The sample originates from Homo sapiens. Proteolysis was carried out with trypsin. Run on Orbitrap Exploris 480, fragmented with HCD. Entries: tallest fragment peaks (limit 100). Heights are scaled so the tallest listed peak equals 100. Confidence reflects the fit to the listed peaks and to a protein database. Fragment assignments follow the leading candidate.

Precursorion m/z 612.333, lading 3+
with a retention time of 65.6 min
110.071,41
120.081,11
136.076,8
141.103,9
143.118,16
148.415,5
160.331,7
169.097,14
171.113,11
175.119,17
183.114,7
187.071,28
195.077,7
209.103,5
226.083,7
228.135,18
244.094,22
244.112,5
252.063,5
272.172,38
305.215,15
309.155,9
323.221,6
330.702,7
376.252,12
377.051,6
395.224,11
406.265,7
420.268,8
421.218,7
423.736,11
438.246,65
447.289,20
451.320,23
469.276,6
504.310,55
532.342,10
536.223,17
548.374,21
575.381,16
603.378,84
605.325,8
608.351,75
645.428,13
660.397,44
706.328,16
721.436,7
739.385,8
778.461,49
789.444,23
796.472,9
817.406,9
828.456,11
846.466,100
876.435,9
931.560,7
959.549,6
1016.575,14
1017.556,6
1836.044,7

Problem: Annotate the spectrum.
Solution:
b7	846.466
b4	603.378
y6-H3PO4	608.351
y4-H3PO4	438.246
b3	504.310
y8-H3PO4	778.461
b5	660.397
y2	272.172
internal GE	187.071
b6	789.444
internal GEG	244.094
b2	447.289
internal AGV	228.135
y1	175.119
y4	536.223
internal GL-CO	143.118
a4	575.381
y6	706.328
tag ion	305.215
b9	1016.575
b1	376.252
internal GL	171.113
b7-H2O	828.456
y8	876.435
y7-H3PO4	721.436
internal GEG-H2O	226.083
a8	931.560
b8	959.549

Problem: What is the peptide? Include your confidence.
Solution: (tmtpro)-AAGVGEGLGLGLPS(ph)PR - 99%

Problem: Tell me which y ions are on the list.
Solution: y1, y2, y4, y6 and y8.

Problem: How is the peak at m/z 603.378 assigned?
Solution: Identity of m/z 603.378: b4 - the first 4 residues (AAGV), charge 1+.

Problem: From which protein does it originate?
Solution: Proline-rich protein PRCC (PRCC, Q92733), residues 101 to 116.